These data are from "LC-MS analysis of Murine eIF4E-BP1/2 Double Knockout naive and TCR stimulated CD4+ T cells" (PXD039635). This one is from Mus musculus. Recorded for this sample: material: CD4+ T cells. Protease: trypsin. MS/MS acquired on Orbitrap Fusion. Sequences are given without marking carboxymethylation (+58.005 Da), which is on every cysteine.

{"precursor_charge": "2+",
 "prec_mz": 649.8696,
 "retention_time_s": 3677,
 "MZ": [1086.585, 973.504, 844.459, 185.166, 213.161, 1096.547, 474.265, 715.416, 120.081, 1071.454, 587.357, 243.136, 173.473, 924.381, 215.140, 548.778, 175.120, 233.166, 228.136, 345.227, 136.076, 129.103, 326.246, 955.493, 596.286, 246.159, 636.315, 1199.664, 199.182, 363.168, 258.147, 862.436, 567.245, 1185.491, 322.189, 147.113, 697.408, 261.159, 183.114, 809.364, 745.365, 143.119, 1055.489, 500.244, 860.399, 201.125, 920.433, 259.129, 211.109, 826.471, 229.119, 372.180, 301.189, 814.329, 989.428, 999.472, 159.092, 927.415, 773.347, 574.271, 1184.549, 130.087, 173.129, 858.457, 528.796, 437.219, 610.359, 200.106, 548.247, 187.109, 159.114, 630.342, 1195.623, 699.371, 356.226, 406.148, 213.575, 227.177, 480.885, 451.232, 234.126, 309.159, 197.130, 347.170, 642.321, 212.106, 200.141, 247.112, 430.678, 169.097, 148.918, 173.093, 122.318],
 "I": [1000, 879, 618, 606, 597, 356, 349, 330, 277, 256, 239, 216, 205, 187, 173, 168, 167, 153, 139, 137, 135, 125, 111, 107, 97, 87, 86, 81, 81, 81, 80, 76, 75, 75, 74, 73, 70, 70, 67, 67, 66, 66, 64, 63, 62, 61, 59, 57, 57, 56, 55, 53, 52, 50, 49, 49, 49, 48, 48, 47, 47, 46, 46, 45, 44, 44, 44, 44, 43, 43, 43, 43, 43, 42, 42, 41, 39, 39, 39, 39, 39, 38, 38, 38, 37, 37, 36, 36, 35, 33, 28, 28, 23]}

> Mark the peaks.
175.120 (y1); 246.159 (y2); 345.227 (y3); 474.265 (y4); 587.357 (y5); 715.416 (y6); 844.459 (y7); 973.504 (y8); 1086.585 (y9); 1199.664 (y10); 213.161 (b2); 326.246 (b3); 697.408 (y6-H2O); 955.493 (y8-H2O); 185.166 (a2); 199.182 (internal LL-CO); 201.125 (internal EV-CO); 211.109 (internal EV-H2O); 215.140 (internal LE-CO); 227.177 (internal LL); 229.119 (internal EV); 243.136 (internal LE); 372.180 (internal LEE)

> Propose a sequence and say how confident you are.
VLLEEQLEVAR [very strong]

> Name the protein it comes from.
Coiled-coil domain-containing protein 88B (Ccdc88b, Q4QRL3), residues 373 to 383.

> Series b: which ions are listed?
b2 and b3.

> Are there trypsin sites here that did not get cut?
Missed sites: 0.

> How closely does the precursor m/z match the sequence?
Calc. m/z 649.8694, error +0.4 ppm.